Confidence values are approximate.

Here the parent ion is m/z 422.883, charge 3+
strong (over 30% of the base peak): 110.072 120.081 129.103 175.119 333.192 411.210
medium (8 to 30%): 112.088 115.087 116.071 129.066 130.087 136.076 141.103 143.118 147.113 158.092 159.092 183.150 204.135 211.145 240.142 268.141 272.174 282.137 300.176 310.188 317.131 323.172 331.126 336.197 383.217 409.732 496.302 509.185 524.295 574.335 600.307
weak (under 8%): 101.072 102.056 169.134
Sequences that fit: {"S[Phospho]RGQIAGAIWK": "firm, 99%"}
PTMs: phosphorylation on S1; Chemical formula: C53H88N17O17P; Calculated mass: 1265.6282 Da; Intensity explained: 33%; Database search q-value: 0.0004; Organism: Neurospora crassa; Precursor neutral mass: 1265.627 Da; Order not fixed by the main ion series: S1-Q4, I5-A6, G7-I9
Annotation: 101.07 = imm Q, 112.09 = imm R-NH3, 129.10 = y1-H2O, 130.09 = y1-NH3, 147.11 = y1, 159.09 = imm W, 333.19 = y2, 411.21 = b4-H3PO4, 509.19 = b4, 524.30 = b5-H3PO4, 574.34 = y5

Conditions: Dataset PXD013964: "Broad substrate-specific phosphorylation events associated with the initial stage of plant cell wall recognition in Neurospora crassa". The biological source of the sample is Neurospora crassa. The sample: strain: FGSC 2489; genotype: wild type; medium: Vogel's salts, pre-grown on 2% sucrose; treatment: D-galacturonic acid + L-rhamnose; dose: 1 mM each; time: 2 minute; extract: IMAC phosphopeptide enrichment. Protease used: trypsin. Spectra from Q Exactive.